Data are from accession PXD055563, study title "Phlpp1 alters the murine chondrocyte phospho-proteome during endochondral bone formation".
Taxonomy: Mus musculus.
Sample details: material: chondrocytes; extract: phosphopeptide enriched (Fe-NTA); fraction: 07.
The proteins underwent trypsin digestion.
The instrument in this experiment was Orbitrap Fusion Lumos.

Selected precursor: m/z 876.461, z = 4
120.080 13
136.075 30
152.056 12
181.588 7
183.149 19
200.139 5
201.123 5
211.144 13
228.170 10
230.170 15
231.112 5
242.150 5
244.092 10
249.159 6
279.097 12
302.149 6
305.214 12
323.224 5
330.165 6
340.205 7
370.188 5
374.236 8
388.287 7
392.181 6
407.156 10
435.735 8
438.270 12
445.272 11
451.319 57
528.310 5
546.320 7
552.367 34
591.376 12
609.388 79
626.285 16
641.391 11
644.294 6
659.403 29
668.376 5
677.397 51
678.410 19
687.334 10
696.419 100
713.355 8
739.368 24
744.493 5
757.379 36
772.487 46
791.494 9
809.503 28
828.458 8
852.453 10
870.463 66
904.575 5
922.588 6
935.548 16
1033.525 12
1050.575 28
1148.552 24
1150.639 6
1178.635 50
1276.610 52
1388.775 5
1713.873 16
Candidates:
  (tmtpro)-S(ph)ATLLYDQPLQVFTAASSSSELLSGTK(tmtpro) (prob. 98%)
Modifications: a TMTpro tag on the N-terminus, phosphorylation on S1 and a TMTpro tag on K27 | Explained intensity: 82% | From protein: Erbin (Erbin, Q80TH2) | Species: Mus musculus | Measured neutral mass: 3501.815 Da | Stretches of unproven order: S1-T3, P9-V12, F13-E21
Marked peaks: F immonium at 120.080; Y immonium at 136.075; internal-PL-28 at 183.149; internal-LS at 201.123; internal-PL at 211.144; internal-LQ at 242.150; internal-DQ at 244.092; internal-YD at 279.097; tag ion at 305.214; internal-SEL at 330.165; internal-LYD at 392.181; internal-YDQ at 407.156; internal-PLQV at 438.270; b2-98 at 445.272; y1 at 451.319; b3-98 at 546.320; y2 at 552.367; y3-18 at 591.376; y3 at 609.388; b3-18 at 626.285; b3 at 644.294; b4-98 at 659.403; y4-18 at 678.410; y4 at 696.419; b4-18 at 739.368; b4 at 757.379; b5-98 at 772.487; y5-18 at 791.494; y5 at 809.503; b5-18 at 852.453; b5 at 870.463; y6-18 at 904.575; y6 at 922.588; b6-98 at 935.548; b6 at 1033.525; b7-98 at 1050.575; b7 at 1148.552; b8-98 at 1178.635; b8 at 1276.610; b10-98 at 1388.775; b12 at 1713.873